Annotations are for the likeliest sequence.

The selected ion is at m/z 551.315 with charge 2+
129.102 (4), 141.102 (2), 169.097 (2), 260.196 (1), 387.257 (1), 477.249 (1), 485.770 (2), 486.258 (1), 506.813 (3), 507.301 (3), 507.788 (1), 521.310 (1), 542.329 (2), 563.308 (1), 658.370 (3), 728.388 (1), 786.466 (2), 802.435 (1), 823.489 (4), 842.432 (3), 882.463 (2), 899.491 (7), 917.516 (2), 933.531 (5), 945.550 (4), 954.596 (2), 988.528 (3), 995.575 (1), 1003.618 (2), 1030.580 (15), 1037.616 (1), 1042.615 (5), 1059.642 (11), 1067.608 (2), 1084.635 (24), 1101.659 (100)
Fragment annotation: 141.102 (a2), 169.097 (b2), 260.196 (y2), 477.249 (b8-NH3^2), 485.770 (b8^2), 521.310 (y4), 563.308 (b5-H2O), 658.370 (y5), 728.388 (b6), 786.466 (y6), 842.432 (b7), 933.531 (y7), 1030.580 (y8)
ID: APFKHFNKL [near certain, 99%]
Calculated monoisotopic mass: 1100.6131 Da
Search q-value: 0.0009
Species: Homo sapiens
Order not fixed by the main ion series: none

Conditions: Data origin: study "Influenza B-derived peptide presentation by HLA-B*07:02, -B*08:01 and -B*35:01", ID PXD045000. The sample originates from Homo sapiens. The sample: strain: C1R.B*07:02; material: B-lymphoblastoid cells; genotype: transfected with HLA-B*07:02; treatment: uninfected; extract: HLA class I peptides immunopurified with W6/32 antibody; fraction: pool 6. The peptides under study were measured in the absence of a protease digestion step. The instrument was Q Exactive.